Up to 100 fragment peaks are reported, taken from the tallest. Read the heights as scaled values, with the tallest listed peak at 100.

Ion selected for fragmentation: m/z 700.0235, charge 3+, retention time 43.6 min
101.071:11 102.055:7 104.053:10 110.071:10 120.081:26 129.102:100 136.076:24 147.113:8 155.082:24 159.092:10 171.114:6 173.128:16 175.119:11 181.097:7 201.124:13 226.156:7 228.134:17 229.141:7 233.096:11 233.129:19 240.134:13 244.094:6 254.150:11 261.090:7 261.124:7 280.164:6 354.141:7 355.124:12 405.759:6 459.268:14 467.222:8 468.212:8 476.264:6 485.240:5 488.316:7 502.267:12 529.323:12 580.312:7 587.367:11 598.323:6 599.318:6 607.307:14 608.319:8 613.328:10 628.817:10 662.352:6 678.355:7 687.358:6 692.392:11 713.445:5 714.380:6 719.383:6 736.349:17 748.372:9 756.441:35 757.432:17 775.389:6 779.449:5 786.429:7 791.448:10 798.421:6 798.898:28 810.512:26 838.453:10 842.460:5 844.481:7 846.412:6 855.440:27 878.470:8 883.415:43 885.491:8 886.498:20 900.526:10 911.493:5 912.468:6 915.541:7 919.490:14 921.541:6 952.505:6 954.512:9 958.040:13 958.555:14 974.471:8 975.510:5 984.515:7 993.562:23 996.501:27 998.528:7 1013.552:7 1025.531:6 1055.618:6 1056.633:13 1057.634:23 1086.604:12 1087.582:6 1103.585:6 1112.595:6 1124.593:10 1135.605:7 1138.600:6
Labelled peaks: {"imm. Q": 101.071, "imm. E": 102.055, "imm. M": 104.053, "imm. F": 120.081, "y1": 175.119, "a2": 233.096, "int. GDA": 244.094, "b2": 261.090, "y4": 476.264, "b4-NH3": 485.240, "b4": 502.267, "b11-H2O^2": 599.318, "y5": 607.307, "b11^2": 608.319, "y16^3": 613.328, "y11^2": 662.352, "y6": 736.349, "y13^2": 748.372, "y14^2": 798.898, "b8": 846.412, "y15^2": 855.440, "y7": 883.415, "y16^2": 919.490, "b9": 974.471, "y17-NH3^2": 975.510, "y8": 996.501, "y9": 1124.593}
Proposed sequence: MEKLTGDAQKLFEMVMAR (prob. 0.99)
Modified residues: none; Calculated monoisotopic mass: 2097.0421 Da; Share of listed intensity explained: 30%; Cleavages seen: 13 of 17; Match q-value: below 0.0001; From protein: DNA topoisomerase (Amuc_0898, B2UQJ6); Protein positions: 398-415; Measured neutral mass: 2097.049 Da; Order not shown by the fragments: M1-E2, G6-D7, V15-A17

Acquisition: Sample origin: Akkermansia muciniphila ATCC BAA-835. The sample: strain: MucT (ATCC BAA-835); material: cells; medium: basal medium; treatment: vehicle control; time: 12 h. For digestion, trypsin was used. Mass spectrometer: Orbitrap Exploris 480. Fragmentation method: HCD.